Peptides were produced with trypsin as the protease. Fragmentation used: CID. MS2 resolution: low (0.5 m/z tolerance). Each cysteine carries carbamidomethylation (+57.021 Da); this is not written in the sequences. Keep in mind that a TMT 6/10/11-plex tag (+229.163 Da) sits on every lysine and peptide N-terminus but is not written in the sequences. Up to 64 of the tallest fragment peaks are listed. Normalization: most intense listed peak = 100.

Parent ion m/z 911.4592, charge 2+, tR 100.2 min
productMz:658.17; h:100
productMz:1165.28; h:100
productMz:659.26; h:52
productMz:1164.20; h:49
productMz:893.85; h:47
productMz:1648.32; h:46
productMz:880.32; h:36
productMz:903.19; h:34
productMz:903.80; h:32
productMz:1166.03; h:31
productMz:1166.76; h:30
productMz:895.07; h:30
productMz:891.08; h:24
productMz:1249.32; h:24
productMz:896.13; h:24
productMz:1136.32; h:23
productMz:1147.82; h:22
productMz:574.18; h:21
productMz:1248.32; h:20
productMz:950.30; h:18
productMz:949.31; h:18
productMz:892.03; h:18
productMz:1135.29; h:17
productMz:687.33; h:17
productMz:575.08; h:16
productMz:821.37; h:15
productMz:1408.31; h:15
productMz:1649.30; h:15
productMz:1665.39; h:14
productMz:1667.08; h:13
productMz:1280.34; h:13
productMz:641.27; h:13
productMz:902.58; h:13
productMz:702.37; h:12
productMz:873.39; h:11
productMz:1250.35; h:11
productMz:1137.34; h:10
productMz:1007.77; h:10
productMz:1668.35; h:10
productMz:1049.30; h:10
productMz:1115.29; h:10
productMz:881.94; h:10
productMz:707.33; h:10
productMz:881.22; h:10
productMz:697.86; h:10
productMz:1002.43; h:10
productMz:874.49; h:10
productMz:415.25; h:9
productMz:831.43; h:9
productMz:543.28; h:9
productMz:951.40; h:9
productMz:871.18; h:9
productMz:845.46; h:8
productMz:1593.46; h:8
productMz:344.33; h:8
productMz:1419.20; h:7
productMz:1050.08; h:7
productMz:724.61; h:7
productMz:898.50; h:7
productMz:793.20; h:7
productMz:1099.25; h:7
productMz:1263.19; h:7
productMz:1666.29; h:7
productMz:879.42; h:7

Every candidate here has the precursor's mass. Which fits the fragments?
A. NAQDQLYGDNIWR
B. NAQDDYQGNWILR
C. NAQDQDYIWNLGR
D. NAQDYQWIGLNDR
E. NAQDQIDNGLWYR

Answer: D

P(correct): 99%
Marked peaks: b2+ 415.25, b3+ 543.28, y5+ 574.18, b4-NH3+ 641.27, b4+ 658.17, b4+ 13C 659.26, y6+ 687.33, a5+ 793.20, b5+ 821.37, y7+ 873.39, precursor-H2O++ 902.58, precursor-NH3++ 903.19, b6+ 949.31, b7+ 1135.29, y9+ 1164.20, b8+ 1248.32